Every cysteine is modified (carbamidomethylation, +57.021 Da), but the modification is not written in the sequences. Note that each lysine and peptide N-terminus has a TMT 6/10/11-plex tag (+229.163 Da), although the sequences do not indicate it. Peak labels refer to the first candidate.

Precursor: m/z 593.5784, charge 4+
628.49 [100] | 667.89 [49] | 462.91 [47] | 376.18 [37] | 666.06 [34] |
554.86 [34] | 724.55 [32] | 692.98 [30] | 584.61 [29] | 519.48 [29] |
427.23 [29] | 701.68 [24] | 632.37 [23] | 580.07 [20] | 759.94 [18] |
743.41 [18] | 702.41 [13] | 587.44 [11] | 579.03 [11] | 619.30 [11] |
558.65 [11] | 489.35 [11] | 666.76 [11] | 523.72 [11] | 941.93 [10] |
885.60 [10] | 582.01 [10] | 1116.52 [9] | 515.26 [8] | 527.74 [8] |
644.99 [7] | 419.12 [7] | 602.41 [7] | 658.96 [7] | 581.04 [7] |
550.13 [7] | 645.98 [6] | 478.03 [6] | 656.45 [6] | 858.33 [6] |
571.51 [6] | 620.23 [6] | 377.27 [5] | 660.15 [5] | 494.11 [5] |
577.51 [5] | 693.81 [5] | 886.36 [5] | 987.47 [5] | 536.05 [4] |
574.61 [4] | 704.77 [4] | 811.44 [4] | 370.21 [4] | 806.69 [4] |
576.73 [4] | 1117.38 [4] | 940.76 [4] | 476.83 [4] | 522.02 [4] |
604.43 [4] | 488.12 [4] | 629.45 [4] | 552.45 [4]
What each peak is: 376.18 is y1+, 489.35 is y2+, 602.41 is y3+, 427.23 is y5++, 462.91 is y6++, 519.48 is y7++, 554.86 is y8++, 692.98 is y10++, 582.01 is y13+++, 515.26 is b3+, 743.41 is b5+, 858.33 is b6+, 987.47 is b7+, 1116.52 is b8+, 558.65 is b8++, 632.37 is b9++, 667.89 is b10++, 724.55 is b11++, 759.94 is b12++, 885.60 is b14++, 941.93 is b15++, 628.49 is y9++ or b4+, 377.27 is y1+ M+1, 1117.38 is b8+ M+1
Assignment: DGLLDDEEFALANHLIK (0.99)
Chemical formula: C101[13C]8H173N23[15N]2O33; Calculated monoisotopic mass: 2370.2837 Da; Bonds covered: 13 of 16; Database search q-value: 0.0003; Protein: EH domain-containing protein 1 (EHD1, Q9H4M9); Location: 493-509; Precursor neutral mass: 2370.284 Da

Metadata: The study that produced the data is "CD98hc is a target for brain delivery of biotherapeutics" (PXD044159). This sample is of Homo sapiens origin. Protein digestion was performed with trypsin. These are CID spectra acquired on Orbitrap Fusion. Expect fragment mass errors of up to 0.5 m/z.